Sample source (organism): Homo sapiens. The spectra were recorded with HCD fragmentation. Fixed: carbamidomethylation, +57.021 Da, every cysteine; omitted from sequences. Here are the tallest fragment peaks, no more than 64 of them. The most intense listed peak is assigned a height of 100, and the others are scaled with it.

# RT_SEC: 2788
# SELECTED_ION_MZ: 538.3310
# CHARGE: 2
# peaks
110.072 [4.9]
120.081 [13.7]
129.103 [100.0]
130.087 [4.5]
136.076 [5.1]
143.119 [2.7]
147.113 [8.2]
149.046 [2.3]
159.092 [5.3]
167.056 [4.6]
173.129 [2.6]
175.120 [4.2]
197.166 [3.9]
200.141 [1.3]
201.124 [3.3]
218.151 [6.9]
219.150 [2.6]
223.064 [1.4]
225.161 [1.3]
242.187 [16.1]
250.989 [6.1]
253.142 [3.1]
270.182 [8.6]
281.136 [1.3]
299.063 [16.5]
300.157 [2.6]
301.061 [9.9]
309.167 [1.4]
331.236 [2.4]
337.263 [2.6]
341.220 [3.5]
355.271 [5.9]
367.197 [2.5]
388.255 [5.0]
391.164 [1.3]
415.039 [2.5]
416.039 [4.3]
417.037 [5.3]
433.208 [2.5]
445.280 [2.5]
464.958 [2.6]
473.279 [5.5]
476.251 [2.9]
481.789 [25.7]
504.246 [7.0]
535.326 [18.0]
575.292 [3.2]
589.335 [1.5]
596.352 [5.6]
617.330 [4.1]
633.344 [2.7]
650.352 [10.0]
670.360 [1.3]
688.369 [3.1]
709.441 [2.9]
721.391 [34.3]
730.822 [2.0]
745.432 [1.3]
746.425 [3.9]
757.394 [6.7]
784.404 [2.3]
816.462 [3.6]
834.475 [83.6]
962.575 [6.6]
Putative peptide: LKLADFGLAK
Match probability: 99%
Alternatives: nothing close
Molecular formula: C51H86N12O13; Calculated monoisotopic mass: 1074.6437 Da; Share of listed intensity explained: 70%; Bonds covered: 9 of 9; Neutral mass: 1074.647 Da; Order not shown by the fragments: none
Fragment ions: {"y1-H2O": 129.10, "y8": 834.48, "y7": 721.39, "y9^2": 481.79, "y5": 535.33, "b2": 242.19, "imm(F)": 120.08, "y6": 650.35, "y1": 147.11, "y2": 218.15, "y9": 962.58, "b3": 355.27, "y9-NH3^2": 473.28, "y4": 388.26, "y1-NH3": 130.09, "y8-H2O": 816.46, "y2-NH3": 201.12, "internal LAD": 300.16, "b3-H2O": 337.26, "internal DFGL": 433.21, "y3": 331.24, "y2-H2O": 200.14, "internal ADFG": 391.16, "b2-NH3": 225.16, "b7": 745.43}